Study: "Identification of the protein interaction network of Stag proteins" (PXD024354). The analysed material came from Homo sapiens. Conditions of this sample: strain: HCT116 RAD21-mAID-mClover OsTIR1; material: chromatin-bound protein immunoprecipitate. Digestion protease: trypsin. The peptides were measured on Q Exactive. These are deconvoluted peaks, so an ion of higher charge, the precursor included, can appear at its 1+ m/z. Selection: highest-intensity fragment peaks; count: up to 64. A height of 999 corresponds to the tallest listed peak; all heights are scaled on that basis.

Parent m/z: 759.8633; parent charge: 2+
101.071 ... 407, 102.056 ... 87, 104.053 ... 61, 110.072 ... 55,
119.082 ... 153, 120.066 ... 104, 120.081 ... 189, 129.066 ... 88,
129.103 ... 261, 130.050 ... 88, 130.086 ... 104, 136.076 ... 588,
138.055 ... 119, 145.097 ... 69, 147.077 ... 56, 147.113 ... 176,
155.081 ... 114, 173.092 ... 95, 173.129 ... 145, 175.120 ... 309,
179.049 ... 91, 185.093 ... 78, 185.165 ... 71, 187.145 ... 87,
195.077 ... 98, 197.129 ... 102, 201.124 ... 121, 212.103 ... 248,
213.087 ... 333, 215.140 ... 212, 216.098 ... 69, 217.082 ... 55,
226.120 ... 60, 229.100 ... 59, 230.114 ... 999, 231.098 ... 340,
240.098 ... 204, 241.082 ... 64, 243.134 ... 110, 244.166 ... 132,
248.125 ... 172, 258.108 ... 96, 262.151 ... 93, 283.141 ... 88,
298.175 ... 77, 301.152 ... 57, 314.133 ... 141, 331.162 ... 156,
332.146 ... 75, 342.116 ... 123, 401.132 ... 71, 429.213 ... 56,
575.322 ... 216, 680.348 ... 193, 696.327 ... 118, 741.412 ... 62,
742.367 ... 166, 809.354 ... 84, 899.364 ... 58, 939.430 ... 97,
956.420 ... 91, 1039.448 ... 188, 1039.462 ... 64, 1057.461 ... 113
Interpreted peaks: 120.07: y1 +T; 248.13: y2 +Q; 173.09: b2 +AT; 301.15: b3 +Q; 429.21: b4 +Q; 809.35: b7 +QHD; 956.42: b8 +F; 1057.46: b9 +T; 102.06: y1-H2O; 230.11: y2-H2O; 231.10: y2-NH3; 331.16: y3-H2O; 332.15: y3-NH3; 155.08: b2-H2O; 283.14: b3-H2O; 1039.46: b9-H2O; 145.10: a2; 101.07: imm. Q; 110.07: imm. H; 120.08: imm. F
Best candidate: ATQQQHDFTLTQT (almost certain, 99%)
Mods: none | Precursor mass error: +0.7 ppm | Matched intensity: 36% | Source protein: DNA-dependent protein kinase catalytic subunit (PRKDC, P78527) | Position in protein: 2637-2649 | Measured neutral mass: 1517.712 Da | Termini: one end was not made by the enzyme | Order not fixed by the main ion series: A1-T2, Q5-D7, L10-T11